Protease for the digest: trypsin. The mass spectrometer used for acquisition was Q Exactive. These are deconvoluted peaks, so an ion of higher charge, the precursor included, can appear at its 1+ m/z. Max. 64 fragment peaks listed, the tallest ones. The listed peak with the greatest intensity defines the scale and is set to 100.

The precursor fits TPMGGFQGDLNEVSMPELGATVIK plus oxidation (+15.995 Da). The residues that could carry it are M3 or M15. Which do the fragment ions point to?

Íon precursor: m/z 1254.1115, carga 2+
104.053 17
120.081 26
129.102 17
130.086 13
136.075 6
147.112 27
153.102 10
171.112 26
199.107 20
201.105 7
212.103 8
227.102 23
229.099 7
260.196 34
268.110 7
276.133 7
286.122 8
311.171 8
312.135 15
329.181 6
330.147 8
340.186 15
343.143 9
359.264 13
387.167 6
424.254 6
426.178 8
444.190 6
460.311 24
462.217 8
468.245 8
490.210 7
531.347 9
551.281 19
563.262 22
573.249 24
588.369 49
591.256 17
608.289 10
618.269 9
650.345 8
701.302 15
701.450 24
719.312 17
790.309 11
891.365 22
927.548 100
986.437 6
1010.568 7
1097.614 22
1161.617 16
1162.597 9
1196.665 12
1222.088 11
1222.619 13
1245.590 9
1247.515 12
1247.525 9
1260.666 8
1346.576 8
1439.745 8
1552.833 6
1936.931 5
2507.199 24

Fits M15, not M3: b6 at 591.256, b7 at 719.312 and b9 at 891.365. Result: site M15, TPMGGFQGDLNEVSM(ox)PELGATVIK.

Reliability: 0.99
Peak labels:
| m/z | ion |
|---|---|
| 147.112 | y1 |
| 260.196 | y2 |
| 359.264 | y3 |
| 460.311 | y4 |
| 531.347 | y5 |
| 588.369 | y6 |
| 701.450 | y7 |
| 927.548 | y9 |
| 1161.617 | y11 |
| 199.107 | b2 |
| 330.147 | b3 |
| 387.167 | b4 |
| 444.190 | b5 |
| 591.256 | b6 |
| 719.312 | b7 |
| 891.365 | b9 |
| 1247.525 | b12 |
| 129.102 | y1-H2O |
| 130.086 | y1-NH3 |
| 1097.614 | y11-CH4SO |
| 312.135 | b3-H2O |
| 426.178 | b5-H2O |
| 573.249 | b6-H2O |
| 701.302 | b7-H2O |
| 986.437 | b10-H2O |
| 171.112 | a2 |
| 563.262 | a6 |
| 1245.590 | prec-NH3++ |
| 2507.199 | prec |
| 201.105 | internal-PM-CO |
| 227.102 | internal-PE |
| 229.099 | internal-PM |
| 276.133 | internal-FQ |
| 286.122 | internal-PMG |
| 329.181 | internal-GATV |
| 340.186 | internal-PEL |
| 343.143 | internal-PMGG |
| 468.245 | internal-PELGA |
| 490.210 | internal-PMGGF |
| 618.269 | internal-PMGGFQ |
| 104.053 | immonium M |
| 120.081 | immonium F |